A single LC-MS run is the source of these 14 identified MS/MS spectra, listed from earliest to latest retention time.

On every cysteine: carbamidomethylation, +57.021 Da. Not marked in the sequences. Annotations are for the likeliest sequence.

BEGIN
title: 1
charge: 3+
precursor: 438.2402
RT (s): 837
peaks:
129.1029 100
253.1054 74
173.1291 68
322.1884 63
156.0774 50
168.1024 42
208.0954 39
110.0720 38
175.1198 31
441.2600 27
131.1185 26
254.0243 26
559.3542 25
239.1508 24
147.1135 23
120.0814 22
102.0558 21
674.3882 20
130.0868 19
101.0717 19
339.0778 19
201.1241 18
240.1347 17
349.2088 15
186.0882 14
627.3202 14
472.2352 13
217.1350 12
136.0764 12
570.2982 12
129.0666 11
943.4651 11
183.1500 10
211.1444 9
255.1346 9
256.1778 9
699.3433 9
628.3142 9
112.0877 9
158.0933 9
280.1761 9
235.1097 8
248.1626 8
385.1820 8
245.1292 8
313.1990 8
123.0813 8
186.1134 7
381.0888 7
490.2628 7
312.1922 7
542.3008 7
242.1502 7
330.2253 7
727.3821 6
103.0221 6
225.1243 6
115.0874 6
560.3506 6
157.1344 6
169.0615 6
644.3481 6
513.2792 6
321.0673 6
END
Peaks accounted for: y1 at 156.0774, y3 at 385.1820, y4 at 513.2792, y6 at 699.3433, y8 at 943.4651, y8++ at 472.2352, b2 at 242.1502, b2-NH3 at 225.1243, Imm-Q at 101.0717, Imm-H at 110.0720, Imm-F at 120.0814
Match: LQKPFADKTQH
Posterior probability: 99%
Probable second peptide in the scan: RVGQEGQPLTTK (3+), giving y1 at 147.1135, y2 at 248.1626, b2 at 256.1778, b3 at 313.1990, y3 at 349.2088, b4 at 441.2600, b5 at 570.2982, b6 at 627.3202

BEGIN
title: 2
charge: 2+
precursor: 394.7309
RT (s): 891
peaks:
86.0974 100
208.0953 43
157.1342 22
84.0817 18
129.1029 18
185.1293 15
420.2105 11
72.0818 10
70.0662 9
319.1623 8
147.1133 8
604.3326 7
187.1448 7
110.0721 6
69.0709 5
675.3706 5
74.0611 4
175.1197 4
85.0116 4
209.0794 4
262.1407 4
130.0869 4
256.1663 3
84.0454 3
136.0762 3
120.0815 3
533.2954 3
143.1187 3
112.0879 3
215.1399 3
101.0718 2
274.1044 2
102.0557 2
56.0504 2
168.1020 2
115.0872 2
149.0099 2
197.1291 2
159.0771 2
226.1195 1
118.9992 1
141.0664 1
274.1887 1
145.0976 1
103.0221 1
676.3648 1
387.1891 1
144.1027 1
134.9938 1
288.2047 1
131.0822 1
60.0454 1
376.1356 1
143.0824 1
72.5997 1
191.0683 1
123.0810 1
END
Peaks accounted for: y1 at 147.1133, y2 at 262.1407, y3 at 319.1623, y4 at 420.2105, y5 at 533.2954, y6 at 604.3326, y7 at 675.3706, b2 at 185.1293, b3 at 256.1663, y1-H2O at 129.1029, y1-NH3 at 130.0869, a2 at 157.1342, internal AA-CO at 115.0872, internal TG-CO at 131.0822, internal TG-H2O at 141.0664, internal AA at 143.0824, internal TG at 159.0771, internal LT-CO at 187.1448, internal LT-H2O at 197.1291, internal LT at 215.1399, internal TGD at 274.1044, internal LTGD at 387.1891, Imm-T at 74.0611, Imm-K-NH3 at 84.0817, Imm-L/I at 86.0974
Match: IAALTGDK
Posterior probability: 90%
Competing matches: LAALTGDK, 10%

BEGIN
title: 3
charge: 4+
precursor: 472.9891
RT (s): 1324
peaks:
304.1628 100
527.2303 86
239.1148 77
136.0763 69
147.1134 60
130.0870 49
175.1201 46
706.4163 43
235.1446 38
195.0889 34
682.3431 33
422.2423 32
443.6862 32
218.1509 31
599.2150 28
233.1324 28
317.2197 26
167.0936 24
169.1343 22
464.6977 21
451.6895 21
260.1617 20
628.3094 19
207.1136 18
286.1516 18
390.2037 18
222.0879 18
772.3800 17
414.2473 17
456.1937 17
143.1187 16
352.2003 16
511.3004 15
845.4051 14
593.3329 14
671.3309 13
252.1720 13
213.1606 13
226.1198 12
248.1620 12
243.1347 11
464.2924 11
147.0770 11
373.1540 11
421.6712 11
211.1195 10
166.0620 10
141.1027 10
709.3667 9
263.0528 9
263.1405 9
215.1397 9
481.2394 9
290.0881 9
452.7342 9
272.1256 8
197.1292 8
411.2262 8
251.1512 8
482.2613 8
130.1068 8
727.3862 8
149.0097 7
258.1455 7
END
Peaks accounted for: y1 at 147.1134, y3 at 317.2197, y5 at 511.3004, y6 at 671.3309, y7 at 772.3800, y1-NH3 at 130.0870, b2-CH4SO at 197.1292, a2 at 233.1324
Match: M(ox)LKIDKDEQTCGHGLK
Posterior probability: 90%
Probable second peptide in the scan: THIEFVAK (2+), giving y2 at 218.1509, b2 at 239.1148, b3 at 352.2003, b4 at 481.2394, y5 at 593.3329, b5 at 628.3094, y6 at 706.4163

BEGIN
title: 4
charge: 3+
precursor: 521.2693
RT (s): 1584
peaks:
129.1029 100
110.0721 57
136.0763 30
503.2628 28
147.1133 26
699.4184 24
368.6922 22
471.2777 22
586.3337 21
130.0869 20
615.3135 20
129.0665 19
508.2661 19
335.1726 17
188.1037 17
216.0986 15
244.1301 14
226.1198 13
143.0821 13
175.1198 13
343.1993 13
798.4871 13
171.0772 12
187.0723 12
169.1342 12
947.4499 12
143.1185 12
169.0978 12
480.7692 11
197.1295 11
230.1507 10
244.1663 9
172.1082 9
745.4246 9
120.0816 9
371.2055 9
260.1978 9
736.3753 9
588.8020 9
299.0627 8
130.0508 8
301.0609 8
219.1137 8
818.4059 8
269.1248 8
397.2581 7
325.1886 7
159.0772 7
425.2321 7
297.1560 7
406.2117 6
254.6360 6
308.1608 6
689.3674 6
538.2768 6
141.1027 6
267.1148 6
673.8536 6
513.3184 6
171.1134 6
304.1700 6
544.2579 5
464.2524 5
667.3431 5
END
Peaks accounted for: y1 at 147.1133, y2 at 260.1978, y3 at 397.2581, y5 at 689.3674, y6 at 818.4059, y7 at 947.4499, y8++ at 538.2768, y9++ at 588.8020, y11++ at 673.8536, b2 at 216.0986, y1-H2O at 129.1029, y1-NH3 at 130.0869, a2 at 188.1037, Imm-H at 110.0721, Imm-Y at 136.0763
Match: NTGLTKEEYEHIK
Posterior probability: 99%
Probable second peptide in the scan: RVDHVEIVPGNAEK (3+), giving b3 at 371.2055, b4 at 508.2661, y6 at 615.3135, b6 at 736.3753

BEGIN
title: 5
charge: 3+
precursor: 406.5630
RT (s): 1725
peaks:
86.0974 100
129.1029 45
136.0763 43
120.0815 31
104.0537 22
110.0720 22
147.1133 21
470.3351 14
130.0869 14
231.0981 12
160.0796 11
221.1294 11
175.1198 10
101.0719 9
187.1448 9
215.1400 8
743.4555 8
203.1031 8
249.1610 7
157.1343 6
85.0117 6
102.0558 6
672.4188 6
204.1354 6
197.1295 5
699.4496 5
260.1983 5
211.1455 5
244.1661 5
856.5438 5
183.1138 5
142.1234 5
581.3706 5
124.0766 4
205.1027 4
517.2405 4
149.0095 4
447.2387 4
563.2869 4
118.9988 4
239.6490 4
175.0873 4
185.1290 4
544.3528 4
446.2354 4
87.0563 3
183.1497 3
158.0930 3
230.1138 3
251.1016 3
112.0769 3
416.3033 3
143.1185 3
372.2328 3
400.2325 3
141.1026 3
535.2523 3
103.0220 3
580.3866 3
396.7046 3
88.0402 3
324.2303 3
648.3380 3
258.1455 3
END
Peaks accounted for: y1 at 147.1133, y3 at 416.3033, y4 at 544.3528, y5 at 672.4188, y6 at 743.4555, y6++ at 372.2328, y7 at 856.5438, y1-H2O at 129.1029, y1-NH3 at 130.0869, a2 at 205.1027, Imm-L/I at 86.0974, Imm-Q at 101.0719, Imm-E at 102.0558, Imm-M at 104.0537
Match: MTELAQQLRK
Posterior probability: 98%

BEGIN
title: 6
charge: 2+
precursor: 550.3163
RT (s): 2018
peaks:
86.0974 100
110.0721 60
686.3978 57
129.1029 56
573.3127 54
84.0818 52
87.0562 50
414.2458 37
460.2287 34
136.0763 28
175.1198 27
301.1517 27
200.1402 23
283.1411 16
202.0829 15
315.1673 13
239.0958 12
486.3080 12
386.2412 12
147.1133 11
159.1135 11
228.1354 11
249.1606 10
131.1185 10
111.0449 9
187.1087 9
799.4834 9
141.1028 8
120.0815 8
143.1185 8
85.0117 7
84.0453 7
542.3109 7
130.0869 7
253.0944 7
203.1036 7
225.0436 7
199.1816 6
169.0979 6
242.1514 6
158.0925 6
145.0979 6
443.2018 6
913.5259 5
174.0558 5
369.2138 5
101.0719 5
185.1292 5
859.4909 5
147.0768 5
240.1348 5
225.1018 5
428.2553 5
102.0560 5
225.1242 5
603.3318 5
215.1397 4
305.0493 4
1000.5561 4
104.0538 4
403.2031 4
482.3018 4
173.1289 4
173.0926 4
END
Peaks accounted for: y1 at 175.1198, y3 at 403.2031, y4 at 460.2287, y5 at 573.3127, y6 at 686.3978, y7 at 799.4834, y8 at 913.5259, y9 at 1000.5561, b2 at 187.1087, b3 at 301.1517, y1-NH3 at 158.0925, y4-NH3 at 443.2018, b2-H2O at 169.0979, b3-H2O at 283.1411, a2 at 159.1135, internal SNI at 315.1673, internal SNII at 428.2553, Imm-L/I at 86.0974, Imm-N at 87.0562
Match: VSNIIIGNNR
Posterior probability: 99%

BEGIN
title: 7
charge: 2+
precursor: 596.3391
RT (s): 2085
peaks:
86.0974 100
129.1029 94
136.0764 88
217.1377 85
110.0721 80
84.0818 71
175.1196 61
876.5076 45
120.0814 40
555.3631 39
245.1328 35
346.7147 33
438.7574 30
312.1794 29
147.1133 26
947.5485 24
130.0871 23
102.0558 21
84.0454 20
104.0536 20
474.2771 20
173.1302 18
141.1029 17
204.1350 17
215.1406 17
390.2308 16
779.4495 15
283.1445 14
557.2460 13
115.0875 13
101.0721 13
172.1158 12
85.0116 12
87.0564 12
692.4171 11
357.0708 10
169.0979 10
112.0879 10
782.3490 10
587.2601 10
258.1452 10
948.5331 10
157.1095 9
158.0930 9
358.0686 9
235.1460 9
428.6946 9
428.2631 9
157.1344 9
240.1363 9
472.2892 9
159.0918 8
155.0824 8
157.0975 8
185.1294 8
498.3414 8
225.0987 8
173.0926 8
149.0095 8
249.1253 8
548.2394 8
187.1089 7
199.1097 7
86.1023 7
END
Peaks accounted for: y1 at 175.1196, y4 at 498.3414, y5 at 555.3631, y6 at 692.4171, y6++ at 346.7147, y7 at 779.4495, y7++ at 390.2308, y8 at 876.5076, y8++ at 438.7574, y9 at 947.5485, y9++ at 474.2771, b2 at 245.1328, y1-H2O at 157.1095, y1-NH3 at 158.0930, a2 at 217.1377, internal AP-CO at 141.1029, internal GP at 155.0824, internal IA-CO at 157.1344, internal AP at 169.0979, internal IA at 185.1294, internal SH at 225.0987, Imm-L/I at 86.0974, Imm-M at 104.0536, Imm-H at 110.0721, Imm-R-NH3 at 112.0879
Match: MIAPSHGPILR
Posterior probability: 99%

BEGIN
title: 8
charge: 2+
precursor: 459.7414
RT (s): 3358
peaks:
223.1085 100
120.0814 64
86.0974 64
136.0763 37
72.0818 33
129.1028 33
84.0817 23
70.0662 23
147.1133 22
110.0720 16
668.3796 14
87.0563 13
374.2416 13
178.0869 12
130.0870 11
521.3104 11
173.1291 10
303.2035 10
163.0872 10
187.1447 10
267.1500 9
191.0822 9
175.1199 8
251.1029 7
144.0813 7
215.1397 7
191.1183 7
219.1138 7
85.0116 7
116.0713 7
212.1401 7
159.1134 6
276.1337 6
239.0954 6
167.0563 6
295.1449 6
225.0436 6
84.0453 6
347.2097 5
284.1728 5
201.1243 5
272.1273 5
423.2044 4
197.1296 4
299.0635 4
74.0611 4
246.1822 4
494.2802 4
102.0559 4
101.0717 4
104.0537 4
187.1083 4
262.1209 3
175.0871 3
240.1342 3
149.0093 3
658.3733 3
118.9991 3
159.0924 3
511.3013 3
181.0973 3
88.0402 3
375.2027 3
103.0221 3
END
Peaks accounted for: y1 at 147.1133, y2 at 246.1822, y3 at 303.2035, y4 at 374.2416, y5 at 521.3104, y6 at 668.3796, b2 at 251.1029, y1-H2O at 129.1028, y1-NH3 at 130.0870, a2 at 223.1085, internal FA-CO at 191.1183, internal FA at 219.1138, internal FF-CO at 267.1500, internal FAG at 276.1337, internal FF at 295.1449, internal FAGV at 375.2027, internal FFAG at 423.2044, Imm-V at 72.0818, Imm-K-NH3 at 84.0817, Imm-F at 120.0814, Imm-Y at 136.0763
Match: SYFFAGVK
Posterior probability: 99%

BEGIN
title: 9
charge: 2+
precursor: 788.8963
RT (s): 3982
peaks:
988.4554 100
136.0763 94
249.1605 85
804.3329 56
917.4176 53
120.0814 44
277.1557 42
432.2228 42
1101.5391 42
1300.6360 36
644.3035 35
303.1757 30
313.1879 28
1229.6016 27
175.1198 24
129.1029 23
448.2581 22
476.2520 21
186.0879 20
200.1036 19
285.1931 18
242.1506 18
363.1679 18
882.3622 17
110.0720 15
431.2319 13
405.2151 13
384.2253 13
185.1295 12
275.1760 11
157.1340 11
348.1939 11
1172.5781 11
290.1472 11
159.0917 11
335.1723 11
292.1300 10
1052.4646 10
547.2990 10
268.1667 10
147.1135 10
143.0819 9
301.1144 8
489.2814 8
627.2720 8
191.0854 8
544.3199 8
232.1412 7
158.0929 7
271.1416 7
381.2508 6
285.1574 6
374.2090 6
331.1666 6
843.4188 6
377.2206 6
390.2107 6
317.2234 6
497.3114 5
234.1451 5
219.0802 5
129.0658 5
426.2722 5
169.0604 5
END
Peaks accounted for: y1 at 175.1198, y2 at 232.1412, y3 at 303.1757, y4 at 432.2228, y6 at 644.3035, y7 at 804.3329, y8 at 917.4176, y9 at 988.4554, y10 at 1101.5391, y11 at 1172.5781, y12 at 1229.6016, y13 at 1300.6360, b2 at 277.1557, b3 at 348.1939, b4 at 405.2151, b5 at 476.2520, y1-NH3 at 158.0929, y6-NH3 at 627.2720, a2 at 249.1605, a4 at 377.2206, a5 at 448.2581, internal AG at 129.0658, internal LA-CO at 157.1340, internal LA at 185.1295, internal AGA at 200.1036, internal LAG at 242.1506, internal LAGA at 313.1879, Imm-Y at 136.0763
Match: YLAGAIAICPDEAGR
Posterior probability: 99%

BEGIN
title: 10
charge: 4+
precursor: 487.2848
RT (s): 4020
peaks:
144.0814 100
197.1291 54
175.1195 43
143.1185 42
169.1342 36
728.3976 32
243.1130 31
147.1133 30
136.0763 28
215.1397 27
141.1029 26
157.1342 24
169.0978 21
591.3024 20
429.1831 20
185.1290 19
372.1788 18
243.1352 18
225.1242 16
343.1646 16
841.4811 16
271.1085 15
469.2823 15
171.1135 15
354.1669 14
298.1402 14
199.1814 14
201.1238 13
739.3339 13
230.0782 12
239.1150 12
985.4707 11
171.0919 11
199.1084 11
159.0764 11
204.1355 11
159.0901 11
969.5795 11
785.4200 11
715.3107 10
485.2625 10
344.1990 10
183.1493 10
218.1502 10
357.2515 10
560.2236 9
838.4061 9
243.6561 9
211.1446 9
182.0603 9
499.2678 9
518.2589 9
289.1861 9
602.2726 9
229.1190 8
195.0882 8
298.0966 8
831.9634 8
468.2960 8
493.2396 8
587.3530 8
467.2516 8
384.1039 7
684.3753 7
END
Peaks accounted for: y1 at 147.1133, y2 at 218.1502, y3 at 289.1861, y5 at 518.2589, y7 at 728.3976, y8 at 841.4811, y9 at 969.5795, y15++ at 831.9634, b2 at 185.1290, y2-NH3 at 201.1238, a2 at 157.1342
Match: IAVNDLITHKLPLNDAAK
Posterior probability: 99%

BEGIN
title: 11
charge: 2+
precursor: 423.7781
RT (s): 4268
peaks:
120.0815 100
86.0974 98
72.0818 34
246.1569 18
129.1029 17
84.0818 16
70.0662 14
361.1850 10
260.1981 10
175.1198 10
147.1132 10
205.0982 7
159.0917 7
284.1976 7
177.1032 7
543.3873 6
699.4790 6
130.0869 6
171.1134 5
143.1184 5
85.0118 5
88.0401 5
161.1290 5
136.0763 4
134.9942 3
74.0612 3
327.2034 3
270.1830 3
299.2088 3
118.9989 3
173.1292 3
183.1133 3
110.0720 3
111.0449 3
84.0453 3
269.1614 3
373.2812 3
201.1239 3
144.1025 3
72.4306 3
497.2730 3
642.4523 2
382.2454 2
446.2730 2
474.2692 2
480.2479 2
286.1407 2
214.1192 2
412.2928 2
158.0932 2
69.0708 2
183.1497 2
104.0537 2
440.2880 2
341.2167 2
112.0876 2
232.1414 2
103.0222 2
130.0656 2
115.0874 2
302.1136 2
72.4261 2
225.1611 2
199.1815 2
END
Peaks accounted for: y1 at 147.1132, y2 at 260.1981, y3 at 373.2812, y5 at 543.3873, y6 at 642.4523, y7 at 699.4790, b2 at 205.0982, b4 at 361.1850, b5 at 474.2692, y1-H2O at 129.1029, y1-NH3 at 130.0869, a2 at 177.1032, internal GL-CO at 143.1184, internal GL at 171.1134, internal GVG at 214.1192, internal VGL at 270.1830, internal GLL at 284.1976, internal GVGL at 327.2034, Imm-V at 72.0818, Imm-K-NH3 at 84.0818, Imm-L/I at 86.0974, Imm-F at 120.0815
Match: FGVGLLLK
Posterior probability: 99%

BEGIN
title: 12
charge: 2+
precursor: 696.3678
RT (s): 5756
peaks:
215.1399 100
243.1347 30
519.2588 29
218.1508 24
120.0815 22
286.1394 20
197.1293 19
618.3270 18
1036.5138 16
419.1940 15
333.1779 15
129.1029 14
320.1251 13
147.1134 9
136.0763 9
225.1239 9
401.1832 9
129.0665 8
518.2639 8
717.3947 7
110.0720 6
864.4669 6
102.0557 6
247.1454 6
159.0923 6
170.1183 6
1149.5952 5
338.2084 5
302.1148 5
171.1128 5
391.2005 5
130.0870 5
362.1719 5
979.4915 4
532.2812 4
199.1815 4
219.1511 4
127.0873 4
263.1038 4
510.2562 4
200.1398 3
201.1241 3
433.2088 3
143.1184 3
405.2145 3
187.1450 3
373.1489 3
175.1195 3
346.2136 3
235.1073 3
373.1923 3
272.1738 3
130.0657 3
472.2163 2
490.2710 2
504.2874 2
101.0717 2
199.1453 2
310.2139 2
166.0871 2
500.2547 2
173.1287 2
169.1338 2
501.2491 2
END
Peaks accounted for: y1 at 147.1134, y2 at 218.1508, y3 at 333.1779, y4 at 519.2588, y5 at 618.3270, y6 at 717.3947, y7 at 864.4669, y8 at 979.4915, y9 at 1036.5138, y10 at 1149.5952, b2 at 243.1347, y1-H2O at 129.1029, y1-NH3 at 130.0870, y2-H2O at 200.1398, y2-NH3 at 201.1241, y4-H2O at 501.2491, b2-H2O at 225.1239, b3-H2O at 338.2084, b5-H2O at 510.2562, a1 at 102.0557, a2 at 215.1399, internal IG-CO at 143.1184, internal IG at 171.1128, internal VV at 199.1453, internal FV-CO at 219.1511, internal DF-CO at 235.1073, internal FV at 247.1454, internal DF at 263.1038, internal IGD at 286.1394, internal WD at 302.1148, internal GDF at 320.1251, internal FVV at 346.2136, internal DFV at 362.1719, internal WDA at 373.1489, internal VWD at 401.1832, internal GDFV at 419.1940, internal IGDF at 433.2088, internal VVWD at 500.2547, Imm-F at 120.0815, Imm-W at 159.0923
Match: EIIGDFVVWDAK
Posterior probability: 99%

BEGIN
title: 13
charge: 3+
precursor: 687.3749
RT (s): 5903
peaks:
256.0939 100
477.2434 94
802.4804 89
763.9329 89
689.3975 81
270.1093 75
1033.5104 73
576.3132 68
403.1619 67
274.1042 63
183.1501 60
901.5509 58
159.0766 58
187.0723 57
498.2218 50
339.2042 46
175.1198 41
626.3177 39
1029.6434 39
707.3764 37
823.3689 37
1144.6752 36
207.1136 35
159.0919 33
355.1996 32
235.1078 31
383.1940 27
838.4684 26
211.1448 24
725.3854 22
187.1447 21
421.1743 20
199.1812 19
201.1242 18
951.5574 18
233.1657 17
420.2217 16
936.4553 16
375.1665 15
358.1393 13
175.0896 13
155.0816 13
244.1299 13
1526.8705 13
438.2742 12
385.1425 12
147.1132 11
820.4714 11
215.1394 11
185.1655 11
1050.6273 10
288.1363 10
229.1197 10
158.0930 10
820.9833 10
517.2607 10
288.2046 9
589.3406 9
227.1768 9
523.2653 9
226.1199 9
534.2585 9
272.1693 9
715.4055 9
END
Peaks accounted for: y1 at 175.1198, y4 at 420.2217, y5 at 477.2434, y6 at 576.3132, y7 at 689.3975, y8 at 802.4804, y9 at 901.5509, y10 at 1029.6434, y11 at 1144.6752, y14++ at 715.4055, y15 at 1526.8705, y15++ at 763.9329, y16++ at 820.4714, b2 at 187.0723, b3 at 274.1042, b4 at 421.1743, b5 at 534.2585, y1-NH3 at 158.0930, b3-H2O at 256.0939, b4-H2O at 403.1619, a2 at 159.0766, internal PG at 155.0816, internal IP-CO at 183.1501, internal IL-CO at 199.1812, internal DI-CO at 201.1242, internal SF-CO at 207.1136, internal IP at 211.1448, internal IL at 227.1768, internal DI at 229.1197, internal SF at 235.1078, internal DK at 244.1299, internal PGD at 270.1093, internal IPGD at 383.1940, internal PGDID at 498.2218, internal PGDIDK at 626.3177
Match: DASFIPGDIDKVILVGGSTR
Posterior probability: 99%
Probable second peptide in the scan: LGFTAVPIQVPIGNESNFR (3+), giving y4 at 523.2653, b6 at 589.3406, y7 at 823.3689, y8 at 936.4553, y9 at 1033.5104

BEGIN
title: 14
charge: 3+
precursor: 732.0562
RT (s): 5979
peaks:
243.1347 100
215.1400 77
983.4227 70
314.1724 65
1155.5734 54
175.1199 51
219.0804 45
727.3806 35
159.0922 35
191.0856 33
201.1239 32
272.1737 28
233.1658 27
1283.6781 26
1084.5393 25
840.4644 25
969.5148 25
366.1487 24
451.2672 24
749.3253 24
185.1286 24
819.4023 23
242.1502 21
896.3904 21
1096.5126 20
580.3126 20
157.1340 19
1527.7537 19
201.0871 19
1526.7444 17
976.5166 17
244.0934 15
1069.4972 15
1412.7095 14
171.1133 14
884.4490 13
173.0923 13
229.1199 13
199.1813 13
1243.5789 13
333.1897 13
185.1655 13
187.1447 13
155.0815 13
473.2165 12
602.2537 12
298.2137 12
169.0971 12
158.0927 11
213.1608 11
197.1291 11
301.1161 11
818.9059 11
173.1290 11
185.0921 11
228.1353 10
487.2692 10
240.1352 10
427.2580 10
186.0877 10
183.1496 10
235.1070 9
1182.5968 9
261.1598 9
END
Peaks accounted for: y1 at 175.1199, y3 at 451.2672, y4 at 580.3126, y5 at 727.3806, y6 at 840.4644, y7 at 969.5148, y8 at 1084.5393, y9 at 1155.5734, y10 at 1283.6781, y11 at 1412.7095, y12 at 1526.7444, y14++ at 884.4490, y16++ at 976.5166, b2 at 243.1347, b3 at 314.1724, b4 at 427.2580, y1-NH3 at 158.0927, y13-H2O++ at 818.9059, y13-NH3++ at 819.4023, a2 at 215.1400, internal AL-CO at 157.1340, internal EA-CO at 173.0923, internal AL at 185.1286, internal EA at 201.0871, internal LF-CO at 233.1658, internal LQ at 242.1502, internal NE at 244.0934, internal LF at 261.1598, internal ALL at 298.2137, y12 isotope at 1527.7537
Match: IEALLQNEKADELFEYLR
Posterior probability: 99%

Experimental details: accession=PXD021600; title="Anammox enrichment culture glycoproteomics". The study's record names Candidatus Kuenenia stuttgartensis and Candidatus Brocadia sapporoensis. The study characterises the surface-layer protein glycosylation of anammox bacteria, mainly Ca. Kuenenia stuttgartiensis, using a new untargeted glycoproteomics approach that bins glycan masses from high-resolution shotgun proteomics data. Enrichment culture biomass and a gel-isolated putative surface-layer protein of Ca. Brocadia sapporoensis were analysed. Conditions of this sample: material: enrichment culture biomass. The proteins underwent trypsin digestion. MS/MS on Q Exactive, fragmentation by HCD.